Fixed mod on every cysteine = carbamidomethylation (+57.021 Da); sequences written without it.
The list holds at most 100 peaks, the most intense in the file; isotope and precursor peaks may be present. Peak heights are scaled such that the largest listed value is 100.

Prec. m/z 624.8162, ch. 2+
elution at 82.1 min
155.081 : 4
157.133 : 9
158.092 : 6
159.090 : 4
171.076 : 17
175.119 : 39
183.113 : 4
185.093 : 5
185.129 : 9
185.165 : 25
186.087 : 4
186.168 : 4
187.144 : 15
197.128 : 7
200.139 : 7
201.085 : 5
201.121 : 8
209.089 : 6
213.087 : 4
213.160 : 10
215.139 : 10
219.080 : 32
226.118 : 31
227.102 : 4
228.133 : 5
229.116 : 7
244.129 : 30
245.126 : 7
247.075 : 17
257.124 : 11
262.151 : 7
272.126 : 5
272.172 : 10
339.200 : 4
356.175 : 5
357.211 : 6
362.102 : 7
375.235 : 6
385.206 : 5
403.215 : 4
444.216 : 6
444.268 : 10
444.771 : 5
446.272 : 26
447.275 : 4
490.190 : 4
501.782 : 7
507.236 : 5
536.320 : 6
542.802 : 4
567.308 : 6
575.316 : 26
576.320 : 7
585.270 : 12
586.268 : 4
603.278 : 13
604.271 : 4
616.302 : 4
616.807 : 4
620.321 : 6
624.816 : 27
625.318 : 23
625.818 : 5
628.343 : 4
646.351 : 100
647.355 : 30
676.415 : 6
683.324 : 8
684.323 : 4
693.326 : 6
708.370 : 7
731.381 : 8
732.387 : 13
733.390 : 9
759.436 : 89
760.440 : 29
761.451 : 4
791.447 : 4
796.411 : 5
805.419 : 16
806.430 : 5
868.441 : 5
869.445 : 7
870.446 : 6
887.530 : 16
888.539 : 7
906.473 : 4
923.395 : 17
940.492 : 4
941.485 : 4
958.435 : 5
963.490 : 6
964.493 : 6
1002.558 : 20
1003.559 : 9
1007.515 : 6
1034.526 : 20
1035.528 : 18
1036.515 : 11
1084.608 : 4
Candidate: DMDKLAEALSR, probability 99%
Chemical formula: C51H89N15O19S
Precursor mass error: -0.1 ppm
Cleavages seen: 10 of 10
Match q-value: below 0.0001
Taxon: Ruegeria pomeroyi
Peak assignments: 175.12 y1, 262.15 y2, 375.24 y3, 446.27 y4, 575.32 y5, 646.35 y6, 759.44 y7, 887.53 y8, 444.27 y8^2+, 1002.56 y9, 501.78 y9^2+, 567.31 y10^2+, 247.08 b2, 362.10 b3, 603.28 b5, 158.09 y1-NH3, 245.13 y2-NH3, 628.34 y6-H2O, 585.27 b5-H2O, 219.08 a2, 616.30 parent-NH3^2+, 624.82 parent^2+, 157.13 int. LA-CO, 183.11 int. LS-H2O, 185.13 int. LA, 201.09 int. AE, 201.12 int. LS, 244.13 int. DK, 272.13 int. AEA, 357.21 int. DKL, 385.21 int. LAEA, 444.77 y8^2+ isotope, 447.28 y4 isotope, 576.32 y5 isotope, 586.27 b5-H2O isotope, 616.81 parent-NH3^2+ isotope, 625.32 parent^2+ isotope, 625.82 parent^2+ 2nd isotope, 647.36 y6 isotope, 760.44 y7 isotope, 888.54 y8 isotope, 1003.56 y9 isotope
Probably co-isolated: VIAGDDAAFIVR, 2+, precursor 623.84. Ions: 213.16 b2, 676.42 y6, 906.47 y8, 963.49 y9, 1034.53 y10

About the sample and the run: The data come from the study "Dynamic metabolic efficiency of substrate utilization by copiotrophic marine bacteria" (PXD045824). The study's record names Alteromonas macleodii and Ruegeria pomeroyi DSS-3. Sample conditions: strain: DSS-3; material: cells; medium: glucose + acetate. Proteolysis was carried out with trypsin. Note that the instrument was Orbitrap Fusion.